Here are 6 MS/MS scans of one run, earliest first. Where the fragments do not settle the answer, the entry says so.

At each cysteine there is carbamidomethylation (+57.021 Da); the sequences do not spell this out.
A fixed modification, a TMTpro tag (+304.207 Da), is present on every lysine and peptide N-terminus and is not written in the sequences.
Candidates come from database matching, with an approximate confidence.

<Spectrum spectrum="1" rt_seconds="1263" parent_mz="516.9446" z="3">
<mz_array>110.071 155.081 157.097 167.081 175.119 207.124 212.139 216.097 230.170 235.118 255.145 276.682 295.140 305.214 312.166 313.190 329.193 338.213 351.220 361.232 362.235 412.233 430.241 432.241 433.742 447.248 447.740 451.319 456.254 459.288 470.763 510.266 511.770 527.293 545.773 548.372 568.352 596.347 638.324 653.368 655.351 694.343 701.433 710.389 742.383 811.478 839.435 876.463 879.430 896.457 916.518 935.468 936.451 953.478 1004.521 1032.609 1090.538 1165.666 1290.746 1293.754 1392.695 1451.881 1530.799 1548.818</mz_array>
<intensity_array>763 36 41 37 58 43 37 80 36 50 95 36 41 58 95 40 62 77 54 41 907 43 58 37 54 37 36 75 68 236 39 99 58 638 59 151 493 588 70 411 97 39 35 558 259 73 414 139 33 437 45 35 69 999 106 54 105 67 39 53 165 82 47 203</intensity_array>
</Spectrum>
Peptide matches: {"GPHGGPSQPTGPR": 0.99}
Bond coverage: 11 of 12 | Precursor neutral mass: 1547.812 Da
Annotation: [(110.071, "immonium H"), (155.081, "GP internal"), (175.119, "y1"), (207.124, "PH-CO internal"), (216.097, "SQ internal"), (235.118, "PH internal"), (255.145, "y2-NH3"), (305.214, "whole tag"), (312.166, "y3-NH3"), (329.193, "y3"), (362.235, "b1"), (412.233, "y4-H2O"), (430.241, "y4"), (447.740, "b7(2+)"), (459.288, "b2"), (510.266, "y5-NH3"), (511.770, "b8(2+)"), (527.293, "y5"), (545.773, "y11(2+)"), (568.352, "a3"), (596.347, "b3"), (638.324, "y6-NH3"), (653.368, "b4"), (655.351, "y6"), (710.389, "b5"), (742.383, "y7"), (839.435, "y8"), (876.463, "b7-H2O"), (879.430, "y9-NH3"), (896.457, "y9"), (935.468, "y10-H2O"), (936.451, "y10-NH3"), (953.478, "y10"), (1004.521, "b8-H2O"), (1090.538, "y11"), (1548.818, "precursor")]

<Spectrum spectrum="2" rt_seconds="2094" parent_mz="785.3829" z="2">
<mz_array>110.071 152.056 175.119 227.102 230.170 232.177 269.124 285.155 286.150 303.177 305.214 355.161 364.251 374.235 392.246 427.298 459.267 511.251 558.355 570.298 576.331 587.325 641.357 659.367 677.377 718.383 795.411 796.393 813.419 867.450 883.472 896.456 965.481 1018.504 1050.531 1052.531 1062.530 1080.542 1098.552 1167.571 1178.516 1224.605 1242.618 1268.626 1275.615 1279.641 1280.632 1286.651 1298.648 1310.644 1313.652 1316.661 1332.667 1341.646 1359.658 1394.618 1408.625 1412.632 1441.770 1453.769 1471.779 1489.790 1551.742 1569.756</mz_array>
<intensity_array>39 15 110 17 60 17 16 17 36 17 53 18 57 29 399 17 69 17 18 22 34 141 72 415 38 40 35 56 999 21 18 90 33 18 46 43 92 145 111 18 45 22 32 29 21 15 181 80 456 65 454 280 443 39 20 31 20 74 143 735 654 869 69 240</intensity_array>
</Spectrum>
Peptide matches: {"SPST(ph)PEQGVQR": 0.99}
Bond coverage: 7 of 10 | Precursor neutral mass: 1568.751 Da
Annotation: [(175.119, "y1"), (285.155, "QGV internal"), (286.150, "y2-NH3"), (303.177, "y2"), (305.214, "whole tag"), (355.161, "PEQ internal"), (364.251, "a1"), (392.246, "b1"), (459.267, "y4"), (511.251, "PEQGV internal"), (570.298, "y5-NH3"), (576.331, "b3"), (587.325, "y5"), (659.367, "b4-H3PO4"), (795.411, "y7-H2O"), (796.393, "y7-NH3"), (813.419, "y7"), (896.456, "y8-H3PO4"), (1080.542, "y10-H3PO4"), (1178.516, "y10"), (1569.756, "precursor")]

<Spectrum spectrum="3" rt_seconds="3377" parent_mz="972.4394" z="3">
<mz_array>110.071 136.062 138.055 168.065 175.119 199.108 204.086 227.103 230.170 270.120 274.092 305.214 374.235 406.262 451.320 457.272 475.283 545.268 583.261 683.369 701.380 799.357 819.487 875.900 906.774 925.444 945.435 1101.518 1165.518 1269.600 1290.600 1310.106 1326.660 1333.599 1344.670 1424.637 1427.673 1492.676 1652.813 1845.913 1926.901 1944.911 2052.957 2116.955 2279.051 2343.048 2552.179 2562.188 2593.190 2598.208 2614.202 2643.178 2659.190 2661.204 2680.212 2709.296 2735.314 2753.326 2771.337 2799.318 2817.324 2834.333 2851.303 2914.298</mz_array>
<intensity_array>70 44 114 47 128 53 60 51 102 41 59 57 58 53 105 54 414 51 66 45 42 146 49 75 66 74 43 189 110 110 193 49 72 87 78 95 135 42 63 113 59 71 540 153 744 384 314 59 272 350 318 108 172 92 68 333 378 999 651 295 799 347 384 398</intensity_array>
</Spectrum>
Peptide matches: {"TS(ph)PEPQREDASPAPGTTAEEAM(ox)SR": 0.90}
Bond coverage: 7 of 23 | Precursor neutral mass: 2914.296 Da
Annotation: [(175.119, "y1"), (305.214, "whole tag"), (406.262, "b1"), (475.283, "b2-H3PO4"), (545.268, "a2"), (583.261, "y11(2+)"), (701.380, "b4-H3PO4"), (799.357, "b4"), (875.900, "b13(2+)"), (1101.518, "y11-CH4SO"), (1165.518, "y11"), (1269.600, "y13-CH4SO"), (1326.660, "b9-H3PO4"), (1333.599, "y13"), (1424.637, "b9"), (1427.673, "y15-CH4SO"), (1652.813, "b13-H3PO4"), (2052.957, "y20-CH4SO"), (2116.955, "y20"), (2279.051, "y22-CH4SO"), (2343.048, "y22")]

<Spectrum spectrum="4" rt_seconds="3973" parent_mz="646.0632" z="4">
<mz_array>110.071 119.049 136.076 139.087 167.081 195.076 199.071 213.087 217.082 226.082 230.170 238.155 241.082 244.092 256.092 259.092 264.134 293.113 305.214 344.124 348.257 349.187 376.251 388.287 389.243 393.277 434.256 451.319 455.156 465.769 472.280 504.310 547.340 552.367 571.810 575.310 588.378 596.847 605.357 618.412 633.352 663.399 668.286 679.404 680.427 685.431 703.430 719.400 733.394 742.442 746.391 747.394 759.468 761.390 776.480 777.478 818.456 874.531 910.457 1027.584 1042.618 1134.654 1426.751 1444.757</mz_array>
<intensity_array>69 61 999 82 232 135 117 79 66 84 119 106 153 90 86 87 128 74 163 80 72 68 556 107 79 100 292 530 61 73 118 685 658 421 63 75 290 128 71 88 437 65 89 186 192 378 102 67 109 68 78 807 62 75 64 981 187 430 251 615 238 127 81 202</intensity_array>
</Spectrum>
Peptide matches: {"AQENYEGSEEVS(ph)PPQTK": 0.98}
Bond coverage: 10 of 16 | Precursor neutral mass: 2580.224 Da
Annotation: [(136.076, "immonium Y"), (199.071, "SE-H2O internal"), (217.082, "SE internal"), (226.082, "EN-H2O internal"), (241.082, "EE-H2O internal"), (244.092, "EN internal"), (259.092, "EE internal"), (293.113, "YE internal"), (305.214, "whole tag"), (348.257, "a1"), (376.251, "b1"), (389.243, "y4(2+)"), (451.319, "y1"), (472.280, "y6-H3PO4(2+)"), (504.310, "b2"), (552.367, "y2"), (605.357, "a3"), (633.352, "b3"), (663.399, "y3-NH3"), (680.427, "y3"), (719.400, "a4"), (747.394, "b4"), (759.468, "y4-H2O"), (777.478, "y4"), (874.531, "y5"), (910.457, "b5"), (1042.618, "y7-H3PO4"), (1444.757, "y11-H3PO4")]

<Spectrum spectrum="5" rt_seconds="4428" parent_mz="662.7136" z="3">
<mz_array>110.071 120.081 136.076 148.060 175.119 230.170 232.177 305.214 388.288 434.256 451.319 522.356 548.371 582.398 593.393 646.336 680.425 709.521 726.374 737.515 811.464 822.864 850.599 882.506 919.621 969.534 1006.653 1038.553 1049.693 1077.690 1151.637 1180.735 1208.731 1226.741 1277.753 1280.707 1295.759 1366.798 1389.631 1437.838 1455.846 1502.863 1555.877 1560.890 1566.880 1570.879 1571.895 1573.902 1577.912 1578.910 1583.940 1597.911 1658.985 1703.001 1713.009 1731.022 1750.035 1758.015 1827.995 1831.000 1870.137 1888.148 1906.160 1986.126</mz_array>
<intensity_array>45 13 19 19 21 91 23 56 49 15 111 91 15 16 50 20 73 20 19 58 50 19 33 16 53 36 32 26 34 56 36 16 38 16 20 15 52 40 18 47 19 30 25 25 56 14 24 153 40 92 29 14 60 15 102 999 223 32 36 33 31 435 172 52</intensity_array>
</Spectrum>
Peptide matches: {"KLS(ph)SAMSAAK": 0.95}
Bond coverage: 9 of 9 | Precursor neutral mass: 1985.119 Da
Annotation: [(305.214, "whole tag"), (451.319, "y1"), (522.356, "y2"), (593.393, "y3"), (680.425, "y4"), (709.521, "a1"), (737.515, "b1"), (811.464, "y5"), (850.599, "b2"), (882.506, "y6"), (919.621, "b3-H3PO4"), (969.534, "y7"), (1006.653, "b4-H3PO4"), (1038.553, "y8-H3PO4"), (1077.690, "b5-H3PO4"), (1151.637, "y9-H3PO4"), (1208.731, "b6-H3PO4"), (1295.759, "b7-H3PO4"), (1366.798, "b8-H3PO4"), (1437.838, "b9-H3PO4"), (1986.126, "precursor")]

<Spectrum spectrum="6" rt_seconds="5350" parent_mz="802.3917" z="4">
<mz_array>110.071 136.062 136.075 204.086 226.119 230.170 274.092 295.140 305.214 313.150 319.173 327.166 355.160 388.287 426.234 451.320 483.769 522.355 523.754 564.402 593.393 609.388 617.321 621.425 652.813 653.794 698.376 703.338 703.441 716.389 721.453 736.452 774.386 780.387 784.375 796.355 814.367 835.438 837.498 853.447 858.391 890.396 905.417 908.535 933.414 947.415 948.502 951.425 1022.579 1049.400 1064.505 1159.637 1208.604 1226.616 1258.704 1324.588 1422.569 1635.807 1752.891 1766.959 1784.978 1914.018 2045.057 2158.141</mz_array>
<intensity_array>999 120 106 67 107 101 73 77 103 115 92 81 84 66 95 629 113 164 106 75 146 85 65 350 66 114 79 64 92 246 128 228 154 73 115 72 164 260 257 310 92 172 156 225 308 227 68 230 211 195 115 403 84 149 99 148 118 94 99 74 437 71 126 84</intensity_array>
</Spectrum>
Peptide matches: {"SS(ph)SS(ph)VHLMEPQTTVVHNATDGIK": 0.25, "SSS(ph)S(ph)VHLMEPQTTVVHNATDGIK": 0.20, "S(ph)SSS(ph)VHLMEPQTTVVHNATDGIK": 0.15, "SS(ph)S(ph)SVHLMEPQTTVVHNATDGIK": 0.10}
Precursor neutral mass: 3205.538 Da
Annotation (top candidate): [(110.071, "immonium H"), (226.119, "PQ internal"), (305.214, "whole tag"), (327.166, "PQT internal"), (355.160, "EPQ internal"), (451.320, "y1"), (564.402, "y2"), (621.425, "y3"), (736.452, "y4"), (814.367, "b5-H3PO4"), (837.498, "y5"), (908.535, "y6"), (948.502, "y15-H2O(2+)"), (951.425, "b6-H3PO4"), (1022.579, "y7"), (1049.400, "b6"), (1064.505, "b7-H3PO4"), (1159.637, "y8"), (1258.704, "y9"), (1324.588, "b9-H3PO4"), (1422.569, "b9"), (1766.959, "y14-H2O"), (1784.978, "y14"), (1914.018, "y15"), (2045.057, "y16"), (2158.141, "y17")]

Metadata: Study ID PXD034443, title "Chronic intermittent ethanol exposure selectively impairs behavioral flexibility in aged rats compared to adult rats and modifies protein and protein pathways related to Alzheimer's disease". The sample derives from Rattus norvegicus. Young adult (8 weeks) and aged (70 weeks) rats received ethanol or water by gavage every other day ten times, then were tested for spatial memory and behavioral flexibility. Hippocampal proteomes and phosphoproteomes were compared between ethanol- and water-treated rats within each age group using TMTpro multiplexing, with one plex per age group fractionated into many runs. Proteolysis: trypsin. Instrument | Q Exactive HF.